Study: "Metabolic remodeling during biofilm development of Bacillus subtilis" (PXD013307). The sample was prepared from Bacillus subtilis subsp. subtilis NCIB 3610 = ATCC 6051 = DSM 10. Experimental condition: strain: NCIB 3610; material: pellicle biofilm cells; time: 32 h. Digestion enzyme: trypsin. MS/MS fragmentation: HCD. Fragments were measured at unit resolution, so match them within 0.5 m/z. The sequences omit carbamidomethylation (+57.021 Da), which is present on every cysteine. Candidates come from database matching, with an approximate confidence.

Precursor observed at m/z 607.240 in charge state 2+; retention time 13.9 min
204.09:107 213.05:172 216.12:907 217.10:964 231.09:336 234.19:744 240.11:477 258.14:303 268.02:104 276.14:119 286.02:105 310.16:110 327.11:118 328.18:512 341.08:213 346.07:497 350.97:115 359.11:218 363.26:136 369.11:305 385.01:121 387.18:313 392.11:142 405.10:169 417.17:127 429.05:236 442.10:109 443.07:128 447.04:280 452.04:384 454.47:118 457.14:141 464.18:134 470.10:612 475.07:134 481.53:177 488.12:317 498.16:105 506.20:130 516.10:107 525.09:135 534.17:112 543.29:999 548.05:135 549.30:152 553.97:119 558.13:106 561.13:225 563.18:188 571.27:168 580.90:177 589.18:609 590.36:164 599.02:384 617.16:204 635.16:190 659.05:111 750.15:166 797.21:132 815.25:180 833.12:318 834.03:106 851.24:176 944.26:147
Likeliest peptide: ESSTTEDTEQS (prob. 99%)
Mods: none
Molecular formula: C45H72N12O27
Share of listed intensity explained: 24%
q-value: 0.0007
Protein match: Stage II sporulation protein Q (spoIIQ, P71044)
Residues: 273-283
Protein's organism: Bacillus subtilis
Stretches of unproven order: E1-S2, S3-T4, Q10-S11
Peak labels:
| m/z | ion |
|---|---|
| 217.10 | b2 |
| 234.19 | y2 |
| 276.14 | a3 |
| 286.02 | b3-H2O |
| 363.26 | y3 |
| 387.18 | b4-H2O |
| 405.10 | b4 |
| 464.18 | y4 |
| 488.12 | b5-H2O |
| 506.20 | b5 |
| 617.16 | b6-H2O |
| 635.16 | b6 |
| 750.15 | b7 |
| 851.24 | b8 |